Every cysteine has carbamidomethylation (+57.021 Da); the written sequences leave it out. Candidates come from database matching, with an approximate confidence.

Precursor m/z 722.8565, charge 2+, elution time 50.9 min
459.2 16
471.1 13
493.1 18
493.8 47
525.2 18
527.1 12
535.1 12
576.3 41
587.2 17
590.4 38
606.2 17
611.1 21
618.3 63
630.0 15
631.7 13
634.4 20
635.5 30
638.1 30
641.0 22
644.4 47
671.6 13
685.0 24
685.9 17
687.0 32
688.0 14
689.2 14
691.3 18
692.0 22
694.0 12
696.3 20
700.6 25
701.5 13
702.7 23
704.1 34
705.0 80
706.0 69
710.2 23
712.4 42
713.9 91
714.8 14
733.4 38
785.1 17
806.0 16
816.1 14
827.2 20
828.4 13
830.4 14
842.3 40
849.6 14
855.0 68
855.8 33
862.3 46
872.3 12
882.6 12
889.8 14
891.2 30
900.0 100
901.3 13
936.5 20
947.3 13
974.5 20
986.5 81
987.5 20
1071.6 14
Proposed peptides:
1. LTDEPGVDPFAQR 90%
Mods: none | Chemical formula: C63H97N17O22 | Theoretical neutral mass: 1443.6994 Da | Backbone bonds with an ion: 4 of 12 | Residues whose order the peaks leave open: L1-E4, P5-V7, P9-F10, A11-R13
Fragment annotation: {"y5": 618.3, "y6": 733.4, "y9": 986.5, "y9++": 493.8, "b4": 459.2, "b7": 712.4, "b8": 827.2, "b10": 1071.6, "precursor-H2O++": 713.9, "b8 13C": 828.4, "y9 13C": 987.5}

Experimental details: Proteins were digested with trypsin. Fragmentation method: CID. The fragment scans are low resolution (about ±0.5 m/z).